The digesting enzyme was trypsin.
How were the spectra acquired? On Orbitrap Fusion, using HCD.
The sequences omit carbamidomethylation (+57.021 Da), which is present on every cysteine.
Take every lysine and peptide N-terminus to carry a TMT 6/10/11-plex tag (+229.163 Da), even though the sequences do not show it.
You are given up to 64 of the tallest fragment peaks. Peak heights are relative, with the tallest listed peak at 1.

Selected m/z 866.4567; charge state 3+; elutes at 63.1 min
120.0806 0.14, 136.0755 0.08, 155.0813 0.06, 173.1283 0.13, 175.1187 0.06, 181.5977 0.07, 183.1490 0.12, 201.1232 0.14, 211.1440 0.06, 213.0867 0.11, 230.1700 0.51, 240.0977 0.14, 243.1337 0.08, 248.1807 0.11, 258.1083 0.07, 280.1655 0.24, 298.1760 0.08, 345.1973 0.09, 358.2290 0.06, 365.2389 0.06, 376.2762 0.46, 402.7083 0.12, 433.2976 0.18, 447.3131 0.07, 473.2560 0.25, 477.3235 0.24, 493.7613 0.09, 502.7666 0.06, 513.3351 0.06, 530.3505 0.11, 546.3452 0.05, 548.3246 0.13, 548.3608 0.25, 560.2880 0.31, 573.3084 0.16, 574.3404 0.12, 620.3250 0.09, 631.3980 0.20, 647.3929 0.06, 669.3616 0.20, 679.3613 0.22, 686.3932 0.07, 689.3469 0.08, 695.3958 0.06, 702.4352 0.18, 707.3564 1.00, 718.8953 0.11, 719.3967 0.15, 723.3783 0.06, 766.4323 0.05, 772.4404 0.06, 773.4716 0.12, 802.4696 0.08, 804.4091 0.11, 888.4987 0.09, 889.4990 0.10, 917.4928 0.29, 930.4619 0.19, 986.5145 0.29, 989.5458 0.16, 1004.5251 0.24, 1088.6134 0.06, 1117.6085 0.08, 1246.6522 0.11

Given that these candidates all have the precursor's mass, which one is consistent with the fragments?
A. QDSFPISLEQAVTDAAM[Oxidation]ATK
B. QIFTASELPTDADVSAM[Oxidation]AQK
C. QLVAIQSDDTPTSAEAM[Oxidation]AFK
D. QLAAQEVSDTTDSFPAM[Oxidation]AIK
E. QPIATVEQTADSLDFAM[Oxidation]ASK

A, i.e. QDSFPISLEQAVTDAAM[Oxidation]ATK.

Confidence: 99%
Matched peaks: F immonium (120.0806), internal IS-CO (173.1283), internal PI-CO (183.1490), internal IS (201.1232), internal PI (211.1440), whole tag (230.1700), internal EQ-H2O (240.0977), internal LE (243.1337), internal EQ (258.1083), internal PIS-H2O (280.1655), internal PIS (298.1760), b1 (358.2290), y1 (376.2762), b2 (473.2560), y2 (477.3235), y3-H2O (530.3505), y3 (548.3608), b3 (560.2880), y4-CH4SO (631.3980), a4 (679.3613), b4-H2O (689.3469), y4 (695.3958), y5-CH4SO (702.4352), b4 (707.3564), y5 (766.4323), y6-CH4SO (773.4716), b5 (804.4091), y7-CH4SO (888.4987), a6 (889.4990), b6 (917.4928), b7-H2O (986.5145), y8-CH4SO (989.5458), b7 (1004.5251), y9-CH4SO (1088.6134), b8 (1117.6085), b9 (1246.6522)